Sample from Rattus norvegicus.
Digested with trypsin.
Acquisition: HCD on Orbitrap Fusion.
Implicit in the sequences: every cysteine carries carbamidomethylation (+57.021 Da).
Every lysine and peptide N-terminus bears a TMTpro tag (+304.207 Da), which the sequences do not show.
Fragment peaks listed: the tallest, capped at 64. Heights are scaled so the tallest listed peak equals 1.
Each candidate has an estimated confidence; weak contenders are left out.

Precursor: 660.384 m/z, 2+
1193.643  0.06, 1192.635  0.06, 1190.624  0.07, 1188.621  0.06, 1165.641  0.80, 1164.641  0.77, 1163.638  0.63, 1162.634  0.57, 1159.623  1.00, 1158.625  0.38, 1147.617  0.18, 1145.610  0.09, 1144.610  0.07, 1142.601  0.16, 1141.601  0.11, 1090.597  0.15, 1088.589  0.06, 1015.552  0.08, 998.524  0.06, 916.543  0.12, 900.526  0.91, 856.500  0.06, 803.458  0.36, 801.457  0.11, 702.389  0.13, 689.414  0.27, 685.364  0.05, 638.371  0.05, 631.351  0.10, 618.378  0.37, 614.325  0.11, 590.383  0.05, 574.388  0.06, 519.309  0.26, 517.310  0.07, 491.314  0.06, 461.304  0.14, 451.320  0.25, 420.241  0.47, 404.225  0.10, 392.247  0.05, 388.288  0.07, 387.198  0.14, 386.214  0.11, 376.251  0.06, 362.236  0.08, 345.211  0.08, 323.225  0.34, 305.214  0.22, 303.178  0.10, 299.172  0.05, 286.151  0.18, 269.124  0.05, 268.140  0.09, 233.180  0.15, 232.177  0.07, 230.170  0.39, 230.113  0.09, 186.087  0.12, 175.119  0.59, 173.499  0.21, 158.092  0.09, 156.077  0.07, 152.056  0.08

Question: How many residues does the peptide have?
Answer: It has 9 residues.

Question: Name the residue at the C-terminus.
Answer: The residue is arginine (R).

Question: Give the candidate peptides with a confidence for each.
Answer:
1. DVVANLTQR, probability 99%

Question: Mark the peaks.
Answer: y8 = 900.526, y1 = 175.119, b1 = 420.241, b3 = 618.378, b5 = 803.458, b4 = 689.414, b2 = 519.309, whole tag = 305.214, y2-NH3 = 286.151, y3-NH3 = 387.198, y6 = 702.389, b6 = 916.543, y5-NH3 = 614.325, y7 = 801.457, y3-H2O = 386.214, y5 = 631.351, y2 = 303.178, y3 = 404.225, y1-NH3 = 158.092, y4 = 517.310, a2 = 491.314, y6-NH3 = 685.364, int. ANL = 299.172, a1 = 392.247, a3 = 590.383

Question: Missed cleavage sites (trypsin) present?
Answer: No missed cleavages.

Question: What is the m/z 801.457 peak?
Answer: The peak at m/z 801.457 is assigned to y7, which represents the last 7 residues (VANLTQR), charge 1+.